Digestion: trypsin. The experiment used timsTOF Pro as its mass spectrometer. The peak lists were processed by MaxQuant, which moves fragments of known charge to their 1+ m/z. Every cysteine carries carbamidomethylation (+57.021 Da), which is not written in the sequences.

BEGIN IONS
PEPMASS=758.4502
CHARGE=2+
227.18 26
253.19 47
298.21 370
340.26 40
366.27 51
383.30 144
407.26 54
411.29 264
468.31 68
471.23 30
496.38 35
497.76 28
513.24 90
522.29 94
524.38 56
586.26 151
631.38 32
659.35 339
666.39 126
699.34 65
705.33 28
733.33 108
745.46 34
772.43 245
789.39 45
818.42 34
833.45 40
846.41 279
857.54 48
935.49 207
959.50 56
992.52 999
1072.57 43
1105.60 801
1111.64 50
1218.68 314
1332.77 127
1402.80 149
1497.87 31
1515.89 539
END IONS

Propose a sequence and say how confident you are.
{"LALLLGYLHDFLK": "99%"}

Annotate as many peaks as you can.
LL internal at 227.18, b3 at 298.21, LLL internal at 340.26, a4 at 383.30, y3 at 407.26, b4 at 411.29, a5 at 496.38, LHDF internal at 513.24, y4 at 522.29, b5 at 524.38, y5 at 659.35, y11²⁺ at 666.39, y6 at 772.43, b8 at 857.54, y7 at 935.49, y8 at 992.52, y9 at 1105.60, y10 at 1218.68, y12 at 1402.80, prec at 1515.89

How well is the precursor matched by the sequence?
m/z calculated: 758.4503. Resulting error: -0.2 ppm.